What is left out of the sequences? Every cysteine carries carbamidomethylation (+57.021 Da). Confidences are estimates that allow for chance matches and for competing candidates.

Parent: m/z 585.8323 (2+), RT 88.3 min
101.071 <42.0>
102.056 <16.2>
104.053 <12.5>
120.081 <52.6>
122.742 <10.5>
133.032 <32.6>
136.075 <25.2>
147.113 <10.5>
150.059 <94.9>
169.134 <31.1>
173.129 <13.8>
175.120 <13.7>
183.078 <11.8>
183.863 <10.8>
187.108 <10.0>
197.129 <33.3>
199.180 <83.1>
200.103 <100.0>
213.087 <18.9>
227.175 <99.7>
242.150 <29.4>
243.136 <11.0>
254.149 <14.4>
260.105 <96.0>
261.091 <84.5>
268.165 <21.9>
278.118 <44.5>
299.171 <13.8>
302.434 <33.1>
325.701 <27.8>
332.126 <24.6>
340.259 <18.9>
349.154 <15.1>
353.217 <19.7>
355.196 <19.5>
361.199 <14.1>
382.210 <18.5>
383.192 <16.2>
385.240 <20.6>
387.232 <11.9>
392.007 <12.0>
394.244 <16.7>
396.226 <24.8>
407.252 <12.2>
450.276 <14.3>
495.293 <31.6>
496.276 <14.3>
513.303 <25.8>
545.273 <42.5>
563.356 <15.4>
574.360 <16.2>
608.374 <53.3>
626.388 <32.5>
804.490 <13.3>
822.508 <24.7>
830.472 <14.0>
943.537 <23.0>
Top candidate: ILLQGTPVAQM (prob. 99%)
Modified residues: none; Chemical formula: C52H91N13O15S; Calculated monoisotopic mass: 1169.6478 Da; Intensity explained: 52%; Bond coverage: 6 of 10; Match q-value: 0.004; Precursor neutral mass: 1169.650 Da
Annotation:
227.175 b2
260.105 y2-H2O
150.059 y1
261.091 y2-NH3
199.180 a2
608.374 b6-H2O
278.118 y2
545.273 y5
101.071 immonium Q
626.388 b6
396.226 PVAQ internal
822.508 b8
332.126 y3-NH3
268.165 PVA internal
355.196 GTPV internal
340.259 b3
349.154 y3
299.171 LQG internal
804.490 b8-H2O
104.053 immonium M

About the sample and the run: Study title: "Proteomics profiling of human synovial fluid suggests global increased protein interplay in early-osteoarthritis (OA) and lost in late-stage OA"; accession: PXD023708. The sample under study is from Homo sapiens. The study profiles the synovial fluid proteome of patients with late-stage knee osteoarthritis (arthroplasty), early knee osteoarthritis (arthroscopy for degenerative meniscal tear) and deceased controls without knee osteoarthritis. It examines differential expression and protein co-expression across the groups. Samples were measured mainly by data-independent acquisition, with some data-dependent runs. Conditions of this sample: material: synovial fluid; clinical group: knee osteoarthritis. Cleaved with trypsin. Spectra were recorded on Q Exactive HF-X using HCD fragmentation.